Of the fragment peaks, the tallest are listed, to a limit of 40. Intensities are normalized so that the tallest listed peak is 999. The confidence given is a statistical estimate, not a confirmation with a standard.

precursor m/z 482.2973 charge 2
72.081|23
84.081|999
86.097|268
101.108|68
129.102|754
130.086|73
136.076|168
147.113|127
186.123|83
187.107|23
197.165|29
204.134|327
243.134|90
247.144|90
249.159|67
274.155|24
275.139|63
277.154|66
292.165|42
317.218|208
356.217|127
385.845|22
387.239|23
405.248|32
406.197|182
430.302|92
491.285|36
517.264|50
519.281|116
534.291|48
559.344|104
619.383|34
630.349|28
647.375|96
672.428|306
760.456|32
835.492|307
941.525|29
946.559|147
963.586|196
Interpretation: KYIEIIGK, probability 99%
Formula: C46H78N10O12
Calculated monoisotopic mass: 962.5801 Da
Error: -0.0 ppm
Explained intensity: 93%
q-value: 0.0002
Species: Candidatus Nitrosocaldus
Residues whose order the peaks leave open: none
Peaks accounted for:
72.081|23 ?
84.081|999 imm. K-NH3
86.097|268 imm. L/I
101.108|68 a1
129.102|754 y1-H2O
130.086|73 y1-NH3
136.076|168 imm. Y
147.113|127 y1
186.123|83 y2-H2O
187.107|23 y2-NH3
197.165|29 ?
204.134|327 y2
243.134|90 int IE
247.144|90 ?
249.159|67 int YI-CO
274.155|24 b2-H2O
275.139|63 b2-NH3
277.154|66 int YI
292.165|42 b2
317.218|208 y3
356.217|127 int IEI
385.845|22 ?
387.239|23 b3-H2O
405.248|32 b3
406.197|182 int YIE
430.302|92 y4
491.285|36 ?
517.264|50 b4-NH3
519.281|116 int YIEI
534.291|48 b4
559.344|104 y5
619.383|34 a5
630.349|28 b5-NH3
647.375|96 b5
672.428|306 y6
760.456|32 b6
835.492|307 y7
941.525|29 ?
946.559|147 ?
963.586|196 prec

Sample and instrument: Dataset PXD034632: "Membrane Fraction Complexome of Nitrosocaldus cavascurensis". In terms of species, the sample is from Candidatus Nitrosocaldus cavascurensis. Sample conditions: material: cell membrane fraction; medium: freshwater medium with 1 mM ammonium chloride and 1 mM pyruvate; setting: bioreactor batch culture at 68 °C, pH 7.0; extract: n-dodecyl-beta-D-maltoside solubilized membrane proteins, blue-native PAGE gel bands. Proteins were digested with trypsin. The peptides were measured on Q Exactive HF. Peaks come from MaxQuant's processed lists, in which most multiply charged fragments are given as 1+.